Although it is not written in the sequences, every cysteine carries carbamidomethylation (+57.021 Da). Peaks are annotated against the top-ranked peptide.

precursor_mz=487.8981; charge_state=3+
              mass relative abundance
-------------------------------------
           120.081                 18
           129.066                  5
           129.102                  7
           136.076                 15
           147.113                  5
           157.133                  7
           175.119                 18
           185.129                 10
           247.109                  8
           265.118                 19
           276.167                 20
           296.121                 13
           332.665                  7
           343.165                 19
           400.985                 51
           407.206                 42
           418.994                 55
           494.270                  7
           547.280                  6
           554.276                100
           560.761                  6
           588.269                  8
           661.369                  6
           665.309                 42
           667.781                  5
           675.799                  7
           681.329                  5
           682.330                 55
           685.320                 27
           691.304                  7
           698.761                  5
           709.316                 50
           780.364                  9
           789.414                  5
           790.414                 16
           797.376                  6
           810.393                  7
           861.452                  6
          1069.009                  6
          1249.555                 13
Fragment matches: 175.119 -> y1 +R, 276.167 -> y2 +T, 407.206 -> y3 +M, 554.276 -> y4 +F, 682.330 -> y5 +Q, 810.393 -> y7 +GA, 709.316 -> b7, 665.309 -> y5-NH3, 332.665 -> y5-H2O(2+), 691.304 -> b7-H2O, 129.066 -> int GA, 120.081 -> F immonium, 136.076 -> Y immonium
Proposed peptides:
- KYSSGEGAQFMTR, 0.99
Modifications: none | Chemical formula: C62H96N18O21S | Theoretical neutral mass: 1460.6718 Da | Precursor error: +0.4 ppm | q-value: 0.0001

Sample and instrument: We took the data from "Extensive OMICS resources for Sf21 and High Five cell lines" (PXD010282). The study's record names Spodoptera frugiperda and Trichoplusia ni. Sample conditions: strain: High Five; material: cells; extract: tryptic peptides, high pH reversed-phase prefractionated; method: MaxQuant Andromeda peak list, HCD FTMS. For digestion, trypsin was used. These are deconvoluted peaks, so an ion of higher charge, the precursor included, can appear at its 1+ m/z.